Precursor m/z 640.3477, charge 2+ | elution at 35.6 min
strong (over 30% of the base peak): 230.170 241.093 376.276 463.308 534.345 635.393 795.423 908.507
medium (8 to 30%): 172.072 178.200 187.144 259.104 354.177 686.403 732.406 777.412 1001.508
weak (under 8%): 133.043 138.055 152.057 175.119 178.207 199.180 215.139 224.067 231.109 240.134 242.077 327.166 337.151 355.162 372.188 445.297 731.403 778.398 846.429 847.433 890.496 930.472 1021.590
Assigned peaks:
376.276: y1 +K(+229.16)
463.308: y2 +S
534.345: y3 +A
635.393: y4 +T
795.423: y5 +C(+57.02)
908.507: y6 +I
1021.590: y7 +L
172.072: b2 +NG
259.104: b3 +S
372.188: b4 +L
445.297: y2-18
777.412: y5-18
778.398: y5-17
890.496: y6-18
241.093: b3-18
242.077: b3-17
354.177: b4-18
355.162: b4-17
231.109: a3
133.043: imm. C(cam)
230.170: tag ion
Interpretation: NGSLIC(+57.02)TASK(+229.16) (0.99)
PTMs: carbamidomethylation on C6 and a TMT 6/10/11-plex tag on K10 | Theoretical neutral mass: 1278.6805 Da | Bonds covered: 8 of 9 | Taxon: Mus musculus | Precursor neutral mass: 1278.681 Da | Order taken from the database: N1-G2

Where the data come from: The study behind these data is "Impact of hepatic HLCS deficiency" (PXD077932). The sample was prepared from Mus musculus. Conditions of this sample: run type: fraction series; material: liver; genotype: Hlcs floxed; time: 24 h fasted; tmt mix: eGFP-injected control and iCre-injected Hlcs liver knockout; fraction: 18. The digesting enzyme was trypsin. Fragmentation by HCD; spectra measured on Orbitrap Fusion Lumos.